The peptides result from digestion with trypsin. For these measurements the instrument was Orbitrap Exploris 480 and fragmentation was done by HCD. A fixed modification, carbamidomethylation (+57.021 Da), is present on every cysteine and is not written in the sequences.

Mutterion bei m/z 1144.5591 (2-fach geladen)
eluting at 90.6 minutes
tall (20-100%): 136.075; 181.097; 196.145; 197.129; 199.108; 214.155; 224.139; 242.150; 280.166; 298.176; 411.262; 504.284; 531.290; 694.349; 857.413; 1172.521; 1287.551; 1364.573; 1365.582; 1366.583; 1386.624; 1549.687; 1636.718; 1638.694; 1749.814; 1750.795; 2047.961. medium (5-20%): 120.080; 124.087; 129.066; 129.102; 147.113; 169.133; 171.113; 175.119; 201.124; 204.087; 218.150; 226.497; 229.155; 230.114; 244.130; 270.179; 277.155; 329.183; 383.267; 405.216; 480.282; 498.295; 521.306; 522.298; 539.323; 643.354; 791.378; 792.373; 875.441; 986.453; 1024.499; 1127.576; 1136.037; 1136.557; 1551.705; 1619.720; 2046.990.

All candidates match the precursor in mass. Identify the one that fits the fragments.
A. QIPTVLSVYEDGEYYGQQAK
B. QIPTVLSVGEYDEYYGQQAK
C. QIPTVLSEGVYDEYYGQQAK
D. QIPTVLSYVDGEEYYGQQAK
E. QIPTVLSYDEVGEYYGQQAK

D: QIPTVLSYVDGEEYYGQQAK.

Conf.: firm, 99%
Marked peaks:
y1-18: 129.102
imm. Y: 136.075
y1: 147.113
int(PT-28): 171.113
int(PT-18): 181.097
int(PT): 199.108
y2-17: 201.124
a2: 214.155
y2: 218.150
b2-18: 224.139
b2: 242.150
int(PTV-18): 280.166
int(PTV): 298.176
y3-17: 329.183
int(IPTV): 411.262
int(PTVLS): 498.295
b5-18: 521.306
b5-17: 522.298
y5: 531.290
b5: 539.323
y6: 694.349
y7: 857.413
y8: 986.453
prec-17(2+): 1136.037
y10: 1172.521
y11: 1287.551
y12: 1386.624
y13: 1549.687
y14: 1636.718
y15: 1749.814
y18: 2046.990